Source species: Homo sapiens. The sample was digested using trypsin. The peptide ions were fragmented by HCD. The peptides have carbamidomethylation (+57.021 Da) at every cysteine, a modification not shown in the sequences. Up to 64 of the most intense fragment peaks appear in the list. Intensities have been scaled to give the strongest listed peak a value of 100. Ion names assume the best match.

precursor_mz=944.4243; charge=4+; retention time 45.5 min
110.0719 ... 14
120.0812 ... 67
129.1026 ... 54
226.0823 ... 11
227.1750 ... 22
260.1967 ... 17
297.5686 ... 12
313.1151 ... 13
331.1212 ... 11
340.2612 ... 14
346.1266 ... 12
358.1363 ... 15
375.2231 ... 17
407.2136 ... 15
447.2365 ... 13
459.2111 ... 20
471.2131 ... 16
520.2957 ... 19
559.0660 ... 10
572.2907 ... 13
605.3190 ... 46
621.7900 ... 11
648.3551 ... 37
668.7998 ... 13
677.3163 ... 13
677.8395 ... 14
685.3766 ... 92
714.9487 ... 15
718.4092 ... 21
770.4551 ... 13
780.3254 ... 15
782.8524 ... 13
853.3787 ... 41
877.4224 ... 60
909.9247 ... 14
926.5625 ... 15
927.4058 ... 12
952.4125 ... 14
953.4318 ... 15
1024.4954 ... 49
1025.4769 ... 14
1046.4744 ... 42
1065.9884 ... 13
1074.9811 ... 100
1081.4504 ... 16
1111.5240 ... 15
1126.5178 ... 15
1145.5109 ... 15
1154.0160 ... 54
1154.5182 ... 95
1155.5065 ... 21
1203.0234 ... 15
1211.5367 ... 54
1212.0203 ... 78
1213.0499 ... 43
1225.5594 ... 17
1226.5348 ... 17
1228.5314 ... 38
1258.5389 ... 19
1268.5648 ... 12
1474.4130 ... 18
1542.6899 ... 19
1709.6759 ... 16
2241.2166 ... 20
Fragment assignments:
ion	m/z
y3	447.2365
y7	952.4125
y8	1081.4504
y9	1228.5314
y12	1542.6899
y13 2+	853.3787
y14 2+	909.9247
y15 2+	953.4318
y17 2+	1046.4744
y18 2+	1074.9811
y20 2+	1154.0160
y21 2+	1211.5367
b3	407.2136
b4	520.2957
b5	648.3551
b8	877.4224
b9	1024.4954
b10	1111.5240
b11	1225.5594
b12 2+	677.3163
b22 2+	1145.5109
y1-H2O	129.1026
y18-H2O 2+	1065.9884
y21-NH3 2+	1203.0234
b12-NH3 2+	668.7998
NQN[Deamidated] internal	358.1363
imm(H)	110.0719
imm(F)	120.0812
y20 2+ iso1	1154.5182
Assignment: KFMIQGGDFSNQN[Deamidated]GTGGESIYGEKFEDENFHYK
Reliability: near certain
Mods: deamidation on N13; Chemical formula: C167H236N42O57S; Error: +2.7 ppm; Backbone bonds with an ion: 20 of 32; Taxon: Homo sapiens; Residues whose order the peaks leave open: K1-M3, G6-D8, G14-T15, G17-E18, E23-K24, D27-F30, H31-K33